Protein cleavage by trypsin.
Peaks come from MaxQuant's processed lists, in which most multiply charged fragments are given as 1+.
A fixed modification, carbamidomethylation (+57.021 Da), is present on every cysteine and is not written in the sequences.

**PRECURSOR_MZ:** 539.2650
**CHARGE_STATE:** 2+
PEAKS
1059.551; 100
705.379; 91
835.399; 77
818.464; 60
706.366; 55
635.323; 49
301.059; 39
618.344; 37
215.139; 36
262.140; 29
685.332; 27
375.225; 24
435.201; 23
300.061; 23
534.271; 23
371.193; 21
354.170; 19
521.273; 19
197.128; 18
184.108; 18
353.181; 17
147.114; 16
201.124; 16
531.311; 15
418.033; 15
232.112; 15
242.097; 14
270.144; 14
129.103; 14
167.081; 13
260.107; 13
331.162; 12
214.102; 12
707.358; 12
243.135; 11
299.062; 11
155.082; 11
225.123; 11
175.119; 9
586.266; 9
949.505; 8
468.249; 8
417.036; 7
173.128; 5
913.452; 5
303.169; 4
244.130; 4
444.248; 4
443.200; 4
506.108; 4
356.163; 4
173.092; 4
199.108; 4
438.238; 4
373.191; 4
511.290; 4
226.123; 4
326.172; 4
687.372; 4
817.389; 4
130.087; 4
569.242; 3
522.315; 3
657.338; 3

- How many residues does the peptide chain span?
  9 residues long.

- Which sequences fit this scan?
    ELEATVMER (0.99)

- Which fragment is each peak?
  y(7) = 835.399 | y(6) = 706.366 | y(5) = 635.323 | a(2) = 215.139 | y(3) = 435.201 | y(4) = 534.271 | b(3)-H2O = 354.170 | b(2) = 243.135 | b(2)-H2O = 225.123 | y(1) = 175.119 | y(7)-H2O = 817.389